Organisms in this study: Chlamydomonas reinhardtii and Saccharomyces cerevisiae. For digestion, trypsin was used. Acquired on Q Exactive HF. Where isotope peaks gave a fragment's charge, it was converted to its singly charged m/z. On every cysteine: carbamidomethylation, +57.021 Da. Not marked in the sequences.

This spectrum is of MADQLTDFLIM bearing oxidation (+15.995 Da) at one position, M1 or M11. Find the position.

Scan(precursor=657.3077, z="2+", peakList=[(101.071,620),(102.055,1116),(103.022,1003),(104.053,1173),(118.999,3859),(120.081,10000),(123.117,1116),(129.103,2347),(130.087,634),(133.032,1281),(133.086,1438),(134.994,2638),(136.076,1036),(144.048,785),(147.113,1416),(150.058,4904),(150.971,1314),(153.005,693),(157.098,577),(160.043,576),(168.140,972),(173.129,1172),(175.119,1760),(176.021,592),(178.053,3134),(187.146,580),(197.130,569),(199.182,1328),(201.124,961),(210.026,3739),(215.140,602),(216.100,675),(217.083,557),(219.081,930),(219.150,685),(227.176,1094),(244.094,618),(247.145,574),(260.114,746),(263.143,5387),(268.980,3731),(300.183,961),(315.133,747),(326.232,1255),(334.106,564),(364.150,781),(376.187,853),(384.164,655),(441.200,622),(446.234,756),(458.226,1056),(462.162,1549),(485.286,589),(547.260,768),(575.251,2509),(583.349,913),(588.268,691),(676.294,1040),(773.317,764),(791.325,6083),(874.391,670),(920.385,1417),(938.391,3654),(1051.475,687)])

The location is M1: M(+15.99)ADQLTDFLIM. The site that agrees with y1 at 150.058, y2 at 263.143 and b7 at 791.325 is M1 and not M11.

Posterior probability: 99%
Assignments:
mz,ion
120.081,imm(F)
791.325,b7
263.143,y2
150.058,y1
938.391,b8
575.251,b5
462.162,b4
920.385,b8-H2O
199.182,internal LI-CO
104.053,imm(M)
227.176,internal LI
458.226,internal DQLT
676.294,b6
219.081,b2
376.187,internal DFL
364.150,internal TDF
773.317,b7-H2O
315.133,internal ADQ
1051.475,b9
216.100,internal DQ-CO
874.391,b8-CH4SO
101.071,imm(Q)
244.094,internal DQ
215.140,internal LT
187.146,internal LT-CO
197.130,internal LT-H2O
334.106,b3
217.083,internal TD